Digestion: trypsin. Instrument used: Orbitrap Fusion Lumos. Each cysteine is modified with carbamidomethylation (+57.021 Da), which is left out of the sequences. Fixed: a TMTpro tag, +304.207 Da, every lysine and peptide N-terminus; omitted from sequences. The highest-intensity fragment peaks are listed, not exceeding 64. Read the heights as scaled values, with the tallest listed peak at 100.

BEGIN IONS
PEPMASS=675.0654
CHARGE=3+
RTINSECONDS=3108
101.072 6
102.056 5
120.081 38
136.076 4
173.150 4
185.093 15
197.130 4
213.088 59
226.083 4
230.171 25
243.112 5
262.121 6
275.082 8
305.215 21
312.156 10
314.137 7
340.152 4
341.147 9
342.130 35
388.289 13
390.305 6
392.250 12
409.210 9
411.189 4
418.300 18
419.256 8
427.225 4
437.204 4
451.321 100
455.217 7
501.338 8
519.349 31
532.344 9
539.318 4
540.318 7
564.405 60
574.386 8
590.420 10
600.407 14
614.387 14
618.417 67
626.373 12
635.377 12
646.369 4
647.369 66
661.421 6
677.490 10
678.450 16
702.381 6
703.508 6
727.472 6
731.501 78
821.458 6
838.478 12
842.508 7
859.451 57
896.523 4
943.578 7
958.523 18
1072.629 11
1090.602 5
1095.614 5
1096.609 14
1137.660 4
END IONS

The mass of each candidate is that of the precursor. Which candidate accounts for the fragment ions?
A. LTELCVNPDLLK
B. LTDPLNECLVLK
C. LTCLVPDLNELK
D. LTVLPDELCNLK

(D)
Match counts for b and y ions: 5 for A, 4 for B, 4 for C and 10 for D.

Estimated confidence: 0.99
Peak identities:
ion	m/z
y(1)	451.321
b(4)	731.501
b(3)	618.417
y(2)	564.405
internal PD	213.088
internal PDE	342.130
b(2)	519.349
intact tag	305.215
b(1)	418.300
y(3)	678.450
internal PD-CO	185.093
b(3)-H2O	600.407
y(4)	838.478
b(7)	1072.629
a(3)	590.420
internal CN	275.082
b(2)-H2O	501.338
internal LPDE	455.217
b(6)	943.578
y(4)-NH3	821.458
a(4)	703.508
a(1)	390.305
y(3)-NH3	661.421
E immonium	102.056